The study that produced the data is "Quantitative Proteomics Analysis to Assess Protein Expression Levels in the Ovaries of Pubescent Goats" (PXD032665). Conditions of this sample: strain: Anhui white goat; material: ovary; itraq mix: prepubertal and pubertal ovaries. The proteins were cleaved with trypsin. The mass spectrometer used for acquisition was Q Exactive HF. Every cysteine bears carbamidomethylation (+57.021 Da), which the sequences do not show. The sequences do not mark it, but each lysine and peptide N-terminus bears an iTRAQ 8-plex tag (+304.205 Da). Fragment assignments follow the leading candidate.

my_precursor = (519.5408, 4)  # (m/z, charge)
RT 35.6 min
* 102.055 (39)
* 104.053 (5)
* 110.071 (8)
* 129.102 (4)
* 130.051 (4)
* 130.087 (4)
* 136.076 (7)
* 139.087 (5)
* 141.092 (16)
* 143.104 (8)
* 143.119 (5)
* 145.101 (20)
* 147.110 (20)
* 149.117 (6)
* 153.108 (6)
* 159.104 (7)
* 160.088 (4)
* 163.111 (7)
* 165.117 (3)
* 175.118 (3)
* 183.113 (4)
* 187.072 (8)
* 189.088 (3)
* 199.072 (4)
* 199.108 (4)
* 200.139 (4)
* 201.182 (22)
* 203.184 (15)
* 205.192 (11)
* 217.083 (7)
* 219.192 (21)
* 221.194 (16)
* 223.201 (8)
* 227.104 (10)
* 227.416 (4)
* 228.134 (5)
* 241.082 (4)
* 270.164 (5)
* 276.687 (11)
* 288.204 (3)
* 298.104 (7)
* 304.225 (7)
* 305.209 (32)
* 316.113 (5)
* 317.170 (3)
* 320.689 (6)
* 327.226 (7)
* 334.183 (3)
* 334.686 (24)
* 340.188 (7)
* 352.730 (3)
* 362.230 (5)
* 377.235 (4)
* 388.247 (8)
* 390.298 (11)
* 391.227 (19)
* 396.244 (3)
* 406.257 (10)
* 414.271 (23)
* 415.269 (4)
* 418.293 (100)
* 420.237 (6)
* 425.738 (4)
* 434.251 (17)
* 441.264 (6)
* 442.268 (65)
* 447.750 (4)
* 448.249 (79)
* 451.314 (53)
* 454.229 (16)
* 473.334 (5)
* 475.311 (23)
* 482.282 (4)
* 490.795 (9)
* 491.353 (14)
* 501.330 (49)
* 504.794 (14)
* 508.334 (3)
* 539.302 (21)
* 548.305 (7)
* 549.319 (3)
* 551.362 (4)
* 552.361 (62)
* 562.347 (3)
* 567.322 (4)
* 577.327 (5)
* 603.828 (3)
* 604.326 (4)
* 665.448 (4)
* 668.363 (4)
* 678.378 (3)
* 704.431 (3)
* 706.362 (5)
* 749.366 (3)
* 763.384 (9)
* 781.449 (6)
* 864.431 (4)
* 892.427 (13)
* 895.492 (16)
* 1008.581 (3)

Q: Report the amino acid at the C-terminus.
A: Lysine, K.

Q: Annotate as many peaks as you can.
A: 451.31 [y1 +K], 552.36 [y2 +T], 276.69 [y2^2+], 665.45 [y3 +I], 442.27 [b1 +H], 270.16 [b2^2+ +P], 668.36 [b3 +E], 334.69 [b3^2+], 781.45 [b4 +L], 391.23 [b4^2+], 895.49 [b5 +N], 448.25 [b5^2+], 1008.58 [b6 +I], 504.79 [b6^2+], 548.31 [b7^2+ +S], 352.73 [y4-H2O^2+], 539.30 [b7-H2O^2+], 603.83 [b8-H2O^2+], 604.33 [b8-NH3^2+], 414.27 [a1], 298.10 [internal-EEG-H2O], 316.11 [internal-EEG], 340.19 [internal-PEL], 454.23 [internal-PELN], 102.06 [imm. E], 110.07 [imm. H], 305.21 [cleaved tag]

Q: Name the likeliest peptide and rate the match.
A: HPELNISEEGITK (confidence 99%)

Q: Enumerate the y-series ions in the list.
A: y1, y2 and y3.

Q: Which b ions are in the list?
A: b1, b2, b3, b4, b5, b6 and b7.